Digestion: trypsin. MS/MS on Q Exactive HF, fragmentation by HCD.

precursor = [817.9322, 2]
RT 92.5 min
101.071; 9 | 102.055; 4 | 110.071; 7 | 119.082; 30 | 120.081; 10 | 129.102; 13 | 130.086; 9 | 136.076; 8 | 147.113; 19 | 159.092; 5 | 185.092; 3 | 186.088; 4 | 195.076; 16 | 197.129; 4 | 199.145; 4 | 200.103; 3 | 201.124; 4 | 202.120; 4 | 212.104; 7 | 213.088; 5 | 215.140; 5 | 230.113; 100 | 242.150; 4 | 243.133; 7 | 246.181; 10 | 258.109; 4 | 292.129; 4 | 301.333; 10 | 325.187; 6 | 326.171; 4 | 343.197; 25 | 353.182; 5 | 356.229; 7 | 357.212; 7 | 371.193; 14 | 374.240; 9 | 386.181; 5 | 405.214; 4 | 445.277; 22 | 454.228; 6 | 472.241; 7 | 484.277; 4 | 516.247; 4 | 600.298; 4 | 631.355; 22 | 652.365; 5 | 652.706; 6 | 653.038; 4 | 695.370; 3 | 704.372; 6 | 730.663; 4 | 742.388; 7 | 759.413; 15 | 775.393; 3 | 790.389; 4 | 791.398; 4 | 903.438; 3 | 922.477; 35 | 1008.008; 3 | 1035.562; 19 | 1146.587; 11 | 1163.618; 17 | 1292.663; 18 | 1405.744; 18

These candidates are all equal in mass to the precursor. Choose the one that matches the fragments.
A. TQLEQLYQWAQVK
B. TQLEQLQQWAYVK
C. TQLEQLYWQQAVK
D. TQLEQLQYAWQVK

Option A. b and y ions matched in the spectrum: 15 for A, 11 for B, 13 for C and 13 for D.

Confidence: confident
Ion assignments:
mz,ion
147.113,y1
246.181,y2
374.240,y3
445.277,y4
631.355,y5
759.413,y6
922.477,y7
1035.562,y8
1163.618,y9
1292.663,y10
1405.744,y11
230.113,b2
343.197,b3
472.241,b4
600.298,b5
129.102,y1-H2O
130.086,y1-NH3
356.229,y3-H2O
357.212,y3-NH3
742.388,y6-NH3
1146.587,y9-NH3
212.104,b2-H2O
213.088,b2-NH3
325.187,b3-H2O
326.171,b3-NH3
454.228,b4-H2O
695.370,b6-H2O
202.120,a2
200.103,int AQ
215.140,int LE-CO
242.150,int QL
243.133,int LE
258.109,int EQ
292.129,int YQ
353.182,int QLE-H2O
371.193,int QLE
386.181,int QWA
405.214,int QLY
484.277,int LEQL
101.071,imm. Q
102.055,imm. E
136.076,imm. Y
159.092,imm. W